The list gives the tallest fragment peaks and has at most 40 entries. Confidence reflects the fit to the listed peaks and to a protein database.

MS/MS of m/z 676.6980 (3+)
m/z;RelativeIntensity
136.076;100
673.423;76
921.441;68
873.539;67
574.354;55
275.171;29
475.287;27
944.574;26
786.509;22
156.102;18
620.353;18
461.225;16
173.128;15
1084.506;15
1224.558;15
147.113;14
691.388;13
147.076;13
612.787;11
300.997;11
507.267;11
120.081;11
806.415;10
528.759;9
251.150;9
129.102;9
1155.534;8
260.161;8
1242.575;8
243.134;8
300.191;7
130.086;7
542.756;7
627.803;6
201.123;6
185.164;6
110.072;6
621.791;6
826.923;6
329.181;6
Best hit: IHQQLADDYASLVVK(lac)GAK
Estimated confidence: very likely, 90%
PTMs: lactylation on K15
Monoisotopic mass: 2027.0688 Da
Error: +1.7 ppm
Cleavages seen: 14 of 17
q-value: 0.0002
Neutral mass: 2027.072 Da
Order not fixed by the main ion series: I1-H2, G16-A17
Peak identities: 147.113 y1, 275.171 y3, 475.287 y4, 574.354 y5, 673.423 y6, 786.509 y7, 873.539 y8, 944.574 y9, 251.150 b2, 507.267 b4, 620.353 b5, 691.388 b6, 806.415 b7, 921.441 b8, 461.225 b8++, 1084.506 b9, 542.756 b9++, 1155.534 b10, 1242.575 b11, 621.791 b11++, 129.102 y1-H2O, 130.086 y1-NH3, 201.123 y2-NH3, 1224.558 b11-H2O, 612.787 b11-H2O++, 300.191 internal VK(lac), 329.181 internal K(lac)GA, 110.072 Imm-H, 136.076 Imm-Y

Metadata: The biological source of the sample is Frankliniella sp. BIOUG14947-G11. Peptides were generated by digestion with trypsin. Instrument: Q Exactive HF (fragmentation by HCD).